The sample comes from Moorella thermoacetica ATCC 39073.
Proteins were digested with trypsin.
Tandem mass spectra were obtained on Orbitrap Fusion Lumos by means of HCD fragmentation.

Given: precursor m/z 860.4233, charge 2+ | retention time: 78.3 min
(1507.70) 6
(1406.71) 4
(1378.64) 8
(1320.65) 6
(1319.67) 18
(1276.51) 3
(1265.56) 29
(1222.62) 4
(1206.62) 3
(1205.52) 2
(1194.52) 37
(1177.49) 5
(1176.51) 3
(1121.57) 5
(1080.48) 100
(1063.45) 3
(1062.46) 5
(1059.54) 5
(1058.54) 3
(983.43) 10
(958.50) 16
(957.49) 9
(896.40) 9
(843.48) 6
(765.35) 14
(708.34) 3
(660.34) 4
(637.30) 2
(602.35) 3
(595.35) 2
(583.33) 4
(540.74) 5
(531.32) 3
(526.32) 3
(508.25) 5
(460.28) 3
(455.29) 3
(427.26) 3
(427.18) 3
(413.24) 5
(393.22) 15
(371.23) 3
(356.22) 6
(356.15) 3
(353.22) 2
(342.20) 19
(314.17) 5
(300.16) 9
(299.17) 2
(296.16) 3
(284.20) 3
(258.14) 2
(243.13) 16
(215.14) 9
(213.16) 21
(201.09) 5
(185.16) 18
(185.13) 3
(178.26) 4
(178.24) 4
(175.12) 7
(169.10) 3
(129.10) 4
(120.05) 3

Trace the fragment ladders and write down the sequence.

The precursor at m/z 860.4233, charge 2+, has a neutral mass of 1718.832 Da.

y series read C-terminus first; origin at water plus a proton (19.018):
y1 175.12: +156.10 = R
y3 393.22: +218.10 = tentatively A + F, order unknown
y4 508.25: +115.03 = D
y5 637.30: +129.05 = E
y6 708.34: +71.04 = A
y7 765.35: +57.01 = G
y8 896.40: +131.05 = M
y9 983.43: +87.03 = S
y10 1080.48: +97.05 = P
y11 1194.52: +114.04 = N
y12 1265.56: +71.04 = A
y13 1378.64: +113.08 = L/I
y14 1507.70: +129.06 = E
What remains between the final y ion and the whole peptide (MH+)? 212.14 = tentatively L/I + V, order unknown

From a start of one proton (1.007), the b ions read from the N-terminal end:
b2 213.16: +212.15 = tentatively L/I + V, order unknown
b3 342.20: +129.04 = E
b4 455.29: +113.09 = L/I
b5 526.32: +71.03 = A

Reading, N- to C-terminus: [212.15]ELANPSMGAED[218.10]R (unresolved stretches are given as masses). L stands for leucine or isoleucine, which have the same mass.

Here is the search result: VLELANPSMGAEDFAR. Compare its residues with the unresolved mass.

212.15: VL, 212.152 by calculation
218.10: FA, 218.106 by calculation
Calculated mass 1718.830 Da; observed 1718.832 Da.

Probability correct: 0.99
Peak identities: 175.12 = y1 | 185.13 = int LA | 185.16 = a2 | 201.09 = int AE | 213.16 = b2 | 296.16 = int ELA-H2O | 299.17 = int LAN | 314.17 = int ELA | 342.20 = b3 | 356.22 = int LEL | 393.22 = y3 | 427.26 = int LELA | 455.29 = b4 | 508.25 = y4 | 526.32 = b5 | 540.74 = y10++ | 637.30 = y5 | 708.34 = y6 | 765.35 = y7 | 896.40 = y8 | 983.43 = y9 | 1062.46 = y10-H2O | 1063.45 = y10-NH3 | 1080.48 = y10 | 1176.51 = y11-H2O | 1177.49 = y11-NH3 | 1194.52 = y11 | 1265.56 = y12 | 1378.64 = y13 | 1507.70 = y14
Likely also present: LEGVNFTPEEAAALEK (2+, m/z 859.44): 243.13 = b2 | 300.16 = b3 | 460.28 = y4 | 531.32 = y5 | 602.35 = y6 | 957.49 = y9 | 1058.54 = y10